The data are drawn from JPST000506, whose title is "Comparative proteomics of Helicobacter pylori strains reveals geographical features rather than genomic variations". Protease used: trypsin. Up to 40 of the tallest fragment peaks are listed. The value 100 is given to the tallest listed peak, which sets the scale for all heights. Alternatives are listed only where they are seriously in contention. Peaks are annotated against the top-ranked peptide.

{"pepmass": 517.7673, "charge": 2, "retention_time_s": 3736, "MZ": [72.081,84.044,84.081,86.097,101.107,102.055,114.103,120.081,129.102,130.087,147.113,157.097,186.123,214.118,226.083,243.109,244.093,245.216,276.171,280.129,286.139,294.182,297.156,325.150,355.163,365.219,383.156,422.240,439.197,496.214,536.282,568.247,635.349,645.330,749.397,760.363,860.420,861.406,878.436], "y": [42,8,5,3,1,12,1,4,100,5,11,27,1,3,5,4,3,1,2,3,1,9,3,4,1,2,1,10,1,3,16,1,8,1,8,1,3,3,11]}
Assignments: 147.113 is y1 +K | 294.182 is y2 +F | 365.219 is y3 +A | 422.240 is y4 +G | 536.282 is y5 +N | 635.349 is y6 +V | 749.397 is y7 +N | 878.436 is y8 +E | 157.097 is b2 +GV | 286.139 is b3 +E | 130.087 is y1-NH3 | 276.171 is y2-H2O | 860.420 is y8-H2O | 861.406 is y8-NH3 | 383.156 is b4-NH3 | 129.102 is a2 | 186.123 is NV-CO internal | 214.118 is NV internal | 226.083 is EN-H2O internal | 243.109 is NGA internal | 244.093 is EN internal | 72.081 is imm(V) | 84.044 is imm(E-H2O) | 84.081 is imm(K-NH3) | 101.107 is imm(K) | 102.055 is imm(E) | 120.081 is imm(F)
ID: GVENVNGAFK
Reliability: 99%
Formula: C45H71N13O15
Calculated mass: 1033.5193 Da
Share of listed intensity explained: 93%
Cleavages seen: 8 of 9
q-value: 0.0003
From protein: Large ribosomal subunit protein bL25 (rplY, A0A086RRN4)
Location: 32-41
Protein's organism: Helicobacter pylori
Measured neutral mass: 1033.520 Da
Order not shown by the fragments: G1-V2